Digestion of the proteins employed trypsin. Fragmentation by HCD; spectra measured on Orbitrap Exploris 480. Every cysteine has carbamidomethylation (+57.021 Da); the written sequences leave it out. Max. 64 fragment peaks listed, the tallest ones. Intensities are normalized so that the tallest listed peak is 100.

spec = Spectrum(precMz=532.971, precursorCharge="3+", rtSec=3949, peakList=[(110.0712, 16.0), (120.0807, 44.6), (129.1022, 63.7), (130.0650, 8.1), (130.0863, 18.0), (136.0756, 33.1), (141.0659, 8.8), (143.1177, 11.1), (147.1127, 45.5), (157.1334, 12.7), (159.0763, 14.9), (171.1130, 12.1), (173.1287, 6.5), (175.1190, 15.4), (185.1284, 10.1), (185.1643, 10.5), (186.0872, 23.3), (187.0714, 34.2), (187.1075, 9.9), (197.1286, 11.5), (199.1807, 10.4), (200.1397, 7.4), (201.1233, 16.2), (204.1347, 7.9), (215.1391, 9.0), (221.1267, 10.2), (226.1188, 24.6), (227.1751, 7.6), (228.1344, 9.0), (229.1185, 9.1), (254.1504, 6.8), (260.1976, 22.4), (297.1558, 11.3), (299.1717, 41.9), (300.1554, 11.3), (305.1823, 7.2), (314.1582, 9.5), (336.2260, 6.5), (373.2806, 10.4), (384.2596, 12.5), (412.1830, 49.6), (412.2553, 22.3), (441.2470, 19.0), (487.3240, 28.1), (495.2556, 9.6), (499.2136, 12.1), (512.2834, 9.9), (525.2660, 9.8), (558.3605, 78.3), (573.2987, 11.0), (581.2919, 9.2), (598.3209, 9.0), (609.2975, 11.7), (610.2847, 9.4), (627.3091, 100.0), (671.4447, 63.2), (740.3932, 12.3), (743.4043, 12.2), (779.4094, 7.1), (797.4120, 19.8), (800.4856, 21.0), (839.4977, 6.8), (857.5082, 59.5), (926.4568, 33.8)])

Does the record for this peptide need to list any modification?
No, there is none to report.

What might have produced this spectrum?
  KSPQADLGELANLIK - confident

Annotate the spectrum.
[(147.1127, "y1"), (260.1976, "y2"), (373.2806, "y3"), (487.3240, "y4"), (558.3605, "y5"), (671.4447, "y6"), (336.2260, "y6²⁺"), (800.4856, "y7"), (857.5082, "y8"), (441.2470, "b4"), (221.1267, "b4²⁺"), (512.2834, "b5"), (627.3091, "b6"), (314.1582, "b6²⁺"), (740.3932, "b7"), (797.4120, "b8"), (926.4568, "b9"), (129.1022, "y1-H2O"), (130.0863, "y1-NH3"), (839.4977, "y8-H2O"), (495.2556, "b5-NH3"), (609.2975, "b6-H2O"), (610.2847, "b6-NH3"), (779.4094, "b8-H2O"), (143.1177, "internal LG-CO"), (157.1334, "internal LA-CO"), (159.0763, "internal AD-CO"), (171.1130, "internal LG"), (185.1284, "internal LA"), (186.0872, "internal AN"), (187.0714, "internal AD"), (199.1807, "internal LI-CO"), (200.1397, "internal NL-CO"), (201.1233, "internal DL-CO"), (226.1188, "internal PQ"), (227.1751, "internal LI"), (228.1344, "internal NL"), (229.1185, "internal DL"), (297.1558, "internal PQA"), (299.1717, "internal LAN"), (300.1554, "internal ADL"), (412.1830, "internal PQAD"), (412.2553, "internal LANL"), (525.2660, "internal PQADL")]

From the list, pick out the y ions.
y1, y2, y3, y4, y5, y6, y7 and y8.